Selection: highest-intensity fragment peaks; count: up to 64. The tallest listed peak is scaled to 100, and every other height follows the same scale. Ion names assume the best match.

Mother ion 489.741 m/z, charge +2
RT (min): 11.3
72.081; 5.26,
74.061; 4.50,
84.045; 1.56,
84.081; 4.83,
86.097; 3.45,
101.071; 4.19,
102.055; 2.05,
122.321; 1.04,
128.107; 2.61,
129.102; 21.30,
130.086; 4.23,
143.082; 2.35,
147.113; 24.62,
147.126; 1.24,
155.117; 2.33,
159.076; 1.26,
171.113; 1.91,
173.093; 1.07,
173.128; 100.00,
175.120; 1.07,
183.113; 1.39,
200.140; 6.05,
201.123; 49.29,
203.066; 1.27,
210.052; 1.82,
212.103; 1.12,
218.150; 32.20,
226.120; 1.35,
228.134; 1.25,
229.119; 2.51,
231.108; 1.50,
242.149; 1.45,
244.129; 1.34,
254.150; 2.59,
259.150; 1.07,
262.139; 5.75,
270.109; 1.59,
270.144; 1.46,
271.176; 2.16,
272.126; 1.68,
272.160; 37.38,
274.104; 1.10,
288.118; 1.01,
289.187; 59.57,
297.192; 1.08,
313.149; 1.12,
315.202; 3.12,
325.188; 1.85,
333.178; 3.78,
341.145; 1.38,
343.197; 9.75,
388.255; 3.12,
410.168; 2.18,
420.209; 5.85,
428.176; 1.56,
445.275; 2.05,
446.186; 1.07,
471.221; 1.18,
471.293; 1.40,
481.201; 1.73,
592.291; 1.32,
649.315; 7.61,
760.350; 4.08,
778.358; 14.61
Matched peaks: y1 147.113; y2 262.139; y3 333.178; y4 420.209; y6 592.291; y7 649.315; y8 778.358; b2 201.123; y1-18 129.102; y1-17 130.086; y2-18 244.129; y8-18 760.350; b2-18 183.113; a1 74.061; a2 173.128; internal GT 159.076; internal TA 173.093; internal VE 229.119; internal EGT-18 270.109; internal SAD 274.104; internal EGT 288.118; imm. V 72.081; imm. E-18 84.045; imm. K-17 84.081; imm. E 102.055
Best candidate: TVEGTASADK
Estimated confidence: secure, 99%
Chemical formula: C39H67N11O18 | Matched intensity: 57% | Bonds covered: 7 of 9 | Precursor neutral mass: 977.467 Da

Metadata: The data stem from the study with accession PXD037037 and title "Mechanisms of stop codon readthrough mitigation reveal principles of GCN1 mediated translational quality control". Species in the dataset: Caenorhabditis elegans and Homo sapiens. The enzyme used for digestion was trypsin. Fragmentation was carried out by HCD, with Q Exactive HF as the instrument.